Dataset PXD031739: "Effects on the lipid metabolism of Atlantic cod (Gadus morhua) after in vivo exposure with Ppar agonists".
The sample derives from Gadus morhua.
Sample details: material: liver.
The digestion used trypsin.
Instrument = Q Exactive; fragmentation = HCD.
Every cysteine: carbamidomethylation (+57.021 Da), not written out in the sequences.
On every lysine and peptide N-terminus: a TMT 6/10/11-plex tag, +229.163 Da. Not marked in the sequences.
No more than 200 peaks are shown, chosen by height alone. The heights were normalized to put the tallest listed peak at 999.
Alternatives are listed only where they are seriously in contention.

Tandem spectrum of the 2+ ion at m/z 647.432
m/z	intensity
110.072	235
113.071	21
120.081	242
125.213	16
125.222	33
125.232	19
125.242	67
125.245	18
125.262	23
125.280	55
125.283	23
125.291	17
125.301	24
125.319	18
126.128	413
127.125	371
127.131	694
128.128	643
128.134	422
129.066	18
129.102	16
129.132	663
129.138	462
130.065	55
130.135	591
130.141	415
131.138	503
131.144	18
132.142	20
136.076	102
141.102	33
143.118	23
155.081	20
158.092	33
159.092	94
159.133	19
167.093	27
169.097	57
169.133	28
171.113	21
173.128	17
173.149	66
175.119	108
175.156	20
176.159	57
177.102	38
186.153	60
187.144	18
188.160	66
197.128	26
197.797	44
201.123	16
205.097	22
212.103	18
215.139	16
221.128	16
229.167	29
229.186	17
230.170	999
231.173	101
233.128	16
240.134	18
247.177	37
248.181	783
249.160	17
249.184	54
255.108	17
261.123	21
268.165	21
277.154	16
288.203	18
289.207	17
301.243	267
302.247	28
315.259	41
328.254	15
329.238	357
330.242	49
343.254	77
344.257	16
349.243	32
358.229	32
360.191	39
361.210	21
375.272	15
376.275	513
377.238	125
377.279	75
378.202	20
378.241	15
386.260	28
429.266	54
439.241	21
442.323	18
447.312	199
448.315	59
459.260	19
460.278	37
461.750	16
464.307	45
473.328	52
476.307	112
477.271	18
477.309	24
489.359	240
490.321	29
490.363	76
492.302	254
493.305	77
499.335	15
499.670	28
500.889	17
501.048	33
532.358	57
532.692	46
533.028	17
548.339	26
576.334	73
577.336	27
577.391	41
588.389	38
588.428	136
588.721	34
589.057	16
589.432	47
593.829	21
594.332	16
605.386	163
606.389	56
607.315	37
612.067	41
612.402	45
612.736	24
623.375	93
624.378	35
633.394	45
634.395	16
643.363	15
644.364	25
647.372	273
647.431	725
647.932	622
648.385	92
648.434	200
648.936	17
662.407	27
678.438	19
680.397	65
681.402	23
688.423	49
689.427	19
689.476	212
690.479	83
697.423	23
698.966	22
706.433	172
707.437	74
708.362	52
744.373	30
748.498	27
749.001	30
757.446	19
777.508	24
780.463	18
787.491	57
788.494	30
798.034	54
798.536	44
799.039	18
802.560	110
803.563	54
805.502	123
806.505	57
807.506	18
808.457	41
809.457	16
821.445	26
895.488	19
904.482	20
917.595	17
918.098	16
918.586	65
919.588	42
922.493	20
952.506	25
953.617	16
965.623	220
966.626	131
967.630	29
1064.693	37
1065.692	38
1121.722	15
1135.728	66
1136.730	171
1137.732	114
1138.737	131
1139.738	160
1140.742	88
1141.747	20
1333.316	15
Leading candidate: VYLLSLK (0.40) / VLYLSLK (0.35)
Precursor neutral mass: 1292.849 Da
Peaks accounted for, taking the likeliest candidate: 230.170 is tag ion, 647.431 is precursor++, 127.131 is reporter, 129.132 is reporter, 128.128 is reporter, 647.932 is precursor++ 13C, 130.135 is reporter, 376.275 is y1, 131.138 is reporter, 129.138 is reporter, 128.134 is reporter, 130.141 is reporter, 126.128 is reporter, 127.125 is reporter, 329.238 is b1, 301.243 is a1, 492.302 is b2, 489.359 is y2, 965.623 is y6, 689.476 is y4, 648.434 is precursor++ 13C2, 605.386 is b3, 966.626 is y6 13C, 805.502 is b5, 802.560 is y5, 136.076 is Y immonium, 231.173 is tag ion 13C, 690.479 is y4 13C, 493.305 is b2 13C, 490.363 is y2 13C, 377.279 is y1 13C, 918.586 is b6, 787.491 is b5-H2O, 806.505 is b5 13C, 606.389 is b3 13C, 803.563 is y5 13C, 330.242 is b1 13C, 464.307 is a2, 919.588 is b6 13C, 577.391 is a3, 788.494 is b5-H2O 13C, 967.630 is y6 13C2, 302.247 is a1 13C, 777.508 is a5, 132.142 is reporter 13C, 131.144 is reporter, 807.506 is b5 13C2, 477.271 is internal YLLS, 648.936 is precursor++ 13C3